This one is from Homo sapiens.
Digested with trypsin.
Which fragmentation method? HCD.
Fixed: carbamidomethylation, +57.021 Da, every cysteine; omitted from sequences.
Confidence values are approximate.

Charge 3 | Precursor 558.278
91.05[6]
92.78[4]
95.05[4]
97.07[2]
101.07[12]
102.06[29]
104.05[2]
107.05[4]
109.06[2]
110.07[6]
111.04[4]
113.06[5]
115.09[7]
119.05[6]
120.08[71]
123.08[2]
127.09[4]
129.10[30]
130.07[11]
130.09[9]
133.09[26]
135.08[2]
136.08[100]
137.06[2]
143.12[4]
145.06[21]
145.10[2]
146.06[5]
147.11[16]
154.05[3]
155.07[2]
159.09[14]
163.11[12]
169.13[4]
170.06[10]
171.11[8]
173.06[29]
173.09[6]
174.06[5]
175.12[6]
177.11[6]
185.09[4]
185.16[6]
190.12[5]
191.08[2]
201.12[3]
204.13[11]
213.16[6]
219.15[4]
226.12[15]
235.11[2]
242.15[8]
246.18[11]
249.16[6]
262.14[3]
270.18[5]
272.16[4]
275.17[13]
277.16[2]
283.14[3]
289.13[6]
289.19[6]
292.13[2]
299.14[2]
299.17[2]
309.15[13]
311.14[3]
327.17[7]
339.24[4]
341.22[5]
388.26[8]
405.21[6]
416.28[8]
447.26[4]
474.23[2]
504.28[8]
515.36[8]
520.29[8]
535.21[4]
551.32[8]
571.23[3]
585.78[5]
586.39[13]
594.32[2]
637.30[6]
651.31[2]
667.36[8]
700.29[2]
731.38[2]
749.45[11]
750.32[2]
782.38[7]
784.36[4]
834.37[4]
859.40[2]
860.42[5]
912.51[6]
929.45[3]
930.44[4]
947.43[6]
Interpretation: (+43.01)-EDPQTFYYAVAVVK [high]
Mods: carbamylation on the N-terminus; Explained intensity: 51%; Backbone bonds with an ion: 8 of 13; Taxon: Homo sapiens; Neutral mass: 1671.812 Da
What each peak is:
ion	m/z
immonium Q	101.07
immonium E	102.06
immonium F	120.08
y1-H2O	129.10
y1-NH3	130.09
immonium Y	136.08
a1	145.06
y1	147.11
b1	173.06
int(AVA)	242.15
y2	246.18
int(VAV)	270.18
int(PQT-H2O)	309.15
int(PQT)	327.17
int(AVAV)	341.22
int(YAVA)	405.21
y4	416.28
int(PQTF)	474.23
y5	515.36
y6	586.39
int(PQTFY)	637.30
y7	749.45
y8	912.51